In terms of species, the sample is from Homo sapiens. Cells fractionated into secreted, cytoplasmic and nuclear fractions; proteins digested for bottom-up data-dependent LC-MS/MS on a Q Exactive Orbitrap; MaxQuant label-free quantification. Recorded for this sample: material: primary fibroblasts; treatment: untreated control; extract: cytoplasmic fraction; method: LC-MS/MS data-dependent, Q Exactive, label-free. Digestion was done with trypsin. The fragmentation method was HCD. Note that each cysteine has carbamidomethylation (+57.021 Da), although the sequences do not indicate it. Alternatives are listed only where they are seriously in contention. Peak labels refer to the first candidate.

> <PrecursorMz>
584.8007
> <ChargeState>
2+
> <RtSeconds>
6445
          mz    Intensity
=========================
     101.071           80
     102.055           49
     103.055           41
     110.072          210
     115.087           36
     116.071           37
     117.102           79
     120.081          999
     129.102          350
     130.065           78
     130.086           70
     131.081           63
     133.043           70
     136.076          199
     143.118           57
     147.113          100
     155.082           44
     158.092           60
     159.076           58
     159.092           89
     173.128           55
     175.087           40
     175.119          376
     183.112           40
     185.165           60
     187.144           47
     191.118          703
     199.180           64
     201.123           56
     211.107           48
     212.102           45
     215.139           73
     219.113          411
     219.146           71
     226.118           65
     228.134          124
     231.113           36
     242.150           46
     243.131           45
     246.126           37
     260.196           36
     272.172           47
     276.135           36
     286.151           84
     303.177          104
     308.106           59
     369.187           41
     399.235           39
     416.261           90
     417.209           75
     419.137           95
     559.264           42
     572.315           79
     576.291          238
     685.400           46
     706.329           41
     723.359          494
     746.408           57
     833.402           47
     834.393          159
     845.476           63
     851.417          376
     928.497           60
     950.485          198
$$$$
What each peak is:
y1 +R	175.119
y2 +Q	303.177
y3 +I	416.261
y4 +C	576.291
y5 +F	723.359
y6 +Q	851.417
y7 +V	950.485
b2 +AF	219.113
y1-NH3	158.092
y2-NH3	286.151
y3-NH3	399.235
y4-NH3	559.264
y5-NH3	706.329
y6-NH3	834.393
a2	191.118
int(VQ)	228.134
int(IQ)	242.150
int(QF)	276.135
int(FC)	308.106
imm(Q)	101.071
imm(F)	120.081
imm(C(cam))	133.043
Plausible peptides:
#1 AFVQFCIQR 99%
PTMs: only the fixed ones | From protein: Glutamine-dependent NAD(+) synthetase (NADSYN1, Q6IA69) | Residues whose order the peaks leave open: A1-F2